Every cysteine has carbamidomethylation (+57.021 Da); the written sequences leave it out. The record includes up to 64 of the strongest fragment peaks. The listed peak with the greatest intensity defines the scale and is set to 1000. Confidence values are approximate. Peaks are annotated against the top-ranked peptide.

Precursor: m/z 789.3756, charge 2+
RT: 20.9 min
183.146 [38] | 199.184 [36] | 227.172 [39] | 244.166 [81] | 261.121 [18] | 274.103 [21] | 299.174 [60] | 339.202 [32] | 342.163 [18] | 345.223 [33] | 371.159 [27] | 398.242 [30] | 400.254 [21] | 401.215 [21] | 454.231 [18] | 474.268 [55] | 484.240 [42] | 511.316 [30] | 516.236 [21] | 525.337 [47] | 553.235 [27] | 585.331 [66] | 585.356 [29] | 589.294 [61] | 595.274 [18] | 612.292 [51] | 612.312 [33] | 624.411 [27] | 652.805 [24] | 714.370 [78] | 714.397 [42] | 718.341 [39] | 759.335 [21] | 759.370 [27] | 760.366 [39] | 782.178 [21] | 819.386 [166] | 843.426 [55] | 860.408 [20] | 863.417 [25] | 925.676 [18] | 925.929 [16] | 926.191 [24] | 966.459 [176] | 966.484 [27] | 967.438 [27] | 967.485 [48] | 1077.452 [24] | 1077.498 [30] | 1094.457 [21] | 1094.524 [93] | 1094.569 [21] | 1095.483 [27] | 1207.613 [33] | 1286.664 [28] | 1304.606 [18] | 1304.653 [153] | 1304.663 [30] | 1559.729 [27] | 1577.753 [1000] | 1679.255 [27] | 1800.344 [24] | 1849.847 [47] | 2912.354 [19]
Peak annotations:
  274.103 b(3)
  339.202 internal-PLQ
  345.223 y(3)
  371.159 b(4)
  454.231 internal-DPLQ
  474.268 y(4)
  484.240 b(5)
  589.294 y(5)
  595.274 b(6)-NH3
  612.292 b(6)
  718.341 y(6)
  759.370 b(7)
  819.386 y(7)
  860.408 b(8)
  966.459 y(8)
  1077.498 y(9)-NH3
  1094.524 y(9)
  1207.613 y(10)
  1304.653 y(11)
  1577.753 parent
Likeliest peptide: TGDPLQFTEDEGIR
Conf.: 99%
Monoisotopic mass: 1576.7369 Da; Error: -0.2 ppm; Matched intensity: 60%; Cleavages seen: 9 of 13; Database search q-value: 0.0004; Observed mass: 1576.737 Da

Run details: Sample conditions: organism: Mycobacterium bovis BCG; medium: Sauton medium; extract: SDS-PAGE gel band, in-gel trypsin digest. The proteins were cleaved with trypsin. Spectra were acquired on TripleTOF 5600.